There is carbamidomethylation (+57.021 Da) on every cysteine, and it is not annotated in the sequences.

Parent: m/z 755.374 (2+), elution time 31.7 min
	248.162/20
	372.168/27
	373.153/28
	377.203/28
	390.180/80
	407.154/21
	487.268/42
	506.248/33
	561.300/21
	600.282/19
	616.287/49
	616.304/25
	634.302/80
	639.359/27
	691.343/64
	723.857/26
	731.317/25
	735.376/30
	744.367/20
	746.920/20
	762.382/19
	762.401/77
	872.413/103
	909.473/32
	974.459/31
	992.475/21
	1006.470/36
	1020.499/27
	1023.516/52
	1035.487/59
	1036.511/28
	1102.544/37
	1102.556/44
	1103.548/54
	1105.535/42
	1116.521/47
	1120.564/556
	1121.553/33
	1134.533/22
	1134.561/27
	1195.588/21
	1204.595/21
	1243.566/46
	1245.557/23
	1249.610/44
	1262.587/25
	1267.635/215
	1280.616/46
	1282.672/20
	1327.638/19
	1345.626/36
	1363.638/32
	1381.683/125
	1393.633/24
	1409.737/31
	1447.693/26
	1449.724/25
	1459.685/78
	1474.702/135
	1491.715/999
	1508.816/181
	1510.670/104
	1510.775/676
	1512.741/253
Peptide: QNFPNFKQEETK, probability 99%
Calculated monoisotopic mass: 1508.7260 Da
Matched intensity: 34%
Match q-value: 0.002
Species: Chryseobacterium nematophagum
Observed mass: 1508.733 Da
Specificity: one end was not made by the enzyme
Stretches of unproven order: none
What each peak is:
	248.162/20 = y2
	372.168/27 = b3-H2O
	373.153/28 = b3-NH3
	377.203/28 = y3
	390.180/80 = b3
	407.154/21 = ?
	487.268/42 = internal PNFK
	506.248/33 = y4
	561.300/21 = ?
	600.282/19 = ?
	616.287/49 = ?
	616.304/25 = ?
	634.302/80 = y5
	639.359/27 = ?
	691.343/64 = y11^2
	723.857/26 = ?
	731.317/25 = b6-NH3
	735.376/30 = ?
	744.367/20 = internal PNFKQE
	746.920/20 = ?
	762.382/19 = ?
	762.401/77 = y6
	872.413/103 = ?
	909.473/32 = y7
	974.459/31 = ?
	992.475/21 = ?
	1006.470/36 = ?
	1020.499/27 = ?
	1023.516/52 = y8
	1035.487/59 = ?
	1036.511/28 = ?
	1102.544/37 = ?
	1102.556/44 = y9-H2O
	1103.548/54 = y9-NH3
	1105.535/42 = ?
	1116.521/47 = b9-NH3
	1120.564/556 = y9
	1121.553/33 = ?
	1134.533/22 = ?
	1134.561/27 = ?
	1195.588/21 = ?
	1204.595/21 = ?
	1243.566/46 = ?
	1245.557/23 = b10-NH3
	1249.610/44 = ?
	1262.587/25 = b10
	1267.635/215 = y10
	1280.616/46 = ?
	1282.672/20 = ?
	1327.638/19 = ?
	1345.626/36 = b11-H2O
	1363.638/32 = b11
	1381.683/125 = y11
	1393.633/24 = ?
	1409.737/31 = ?
	1447.693/26 = ?
	1449.724/25 = ?
	1459.685/78 = ?
	1474.702/135 = ?
	1491.715/999 = ?
	1508.816/181 = ?
	1510.670/104 = ?
	1510.775/676 = ?
	1512.741/253 = ?

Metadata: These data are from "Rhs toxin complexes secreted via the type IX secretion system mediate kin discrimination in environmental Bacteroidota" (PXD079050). The biological source of the sample is Chryseobacterium nematophagum. Sample details: material: culture supernatant (secreted proteins); time: overnight culture; extract: TCA precipitation. Proteins were subjected to digestion with trypsin. Instrument | timsTOF HT.